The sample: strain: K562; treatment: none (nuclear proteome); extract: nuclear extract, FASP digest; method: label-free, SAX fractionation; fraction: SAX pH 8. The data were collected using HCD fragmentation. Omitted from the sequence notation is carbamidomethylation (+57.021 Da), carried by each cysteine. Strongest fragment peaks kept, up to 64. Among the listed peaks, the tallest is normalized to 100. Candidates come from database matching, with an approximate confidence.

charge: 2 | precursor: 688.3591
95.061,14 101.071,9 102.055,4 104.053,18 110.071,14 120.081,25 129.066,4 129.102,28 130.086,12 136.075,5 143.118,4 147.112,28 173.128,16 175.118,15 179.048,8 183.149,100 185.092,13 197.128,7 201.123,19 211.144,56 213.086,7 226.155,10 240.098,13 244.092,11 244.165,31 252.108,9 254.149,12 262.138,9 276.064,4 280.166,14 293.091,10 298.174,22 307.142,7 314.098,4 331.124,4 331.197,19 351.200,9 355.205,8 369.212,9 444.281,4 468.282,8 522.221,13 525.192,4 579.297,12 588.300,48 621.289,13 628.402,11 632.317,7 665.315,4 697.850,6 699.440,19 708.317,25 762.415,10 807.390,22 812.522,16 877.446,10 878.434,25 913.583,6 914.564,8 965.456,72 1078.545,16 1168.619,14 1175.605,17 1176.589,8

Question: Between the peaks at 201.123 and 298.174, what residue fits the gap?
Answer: They sit 97.051 apart, and that matches proline (P) (residue mass 97.053).

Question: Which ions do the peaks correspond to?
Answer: Imm-E at 102.055, Imm-M at 104.053, y1-H2O at 129.102, y1-NH3 at 130.086, y1 at 147.112, a2 at 173.128, b2 at 201.123, y2 at 262.138, b3-H2O at 280.166, b3 at 298.174, int. PLSA at 369.212, int. PLSAV at 468.282, y4 at 522.221, y11-H2O++ at 579.297, y11++ at 588.300, y5 at 621.289, y6 at 708.317, y7 at 807.390, y8 at 878.434, y9 at 965.456, y10 at 1078.545, y11 at 1175.605

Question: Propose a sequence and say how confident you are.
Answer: ISPLSAVSVMEDK, 0.99

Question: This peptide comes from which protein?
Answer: Probable JmjC domain-containing histone demethylation protein 2C (JMJD1C, Q15652), residues 600 to 612.

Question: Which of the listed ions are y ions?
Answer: y1, y2, y4, y5, y6, y7, y8, y9, y10 and y11.

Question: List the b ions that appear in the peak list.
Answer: b2 and b3.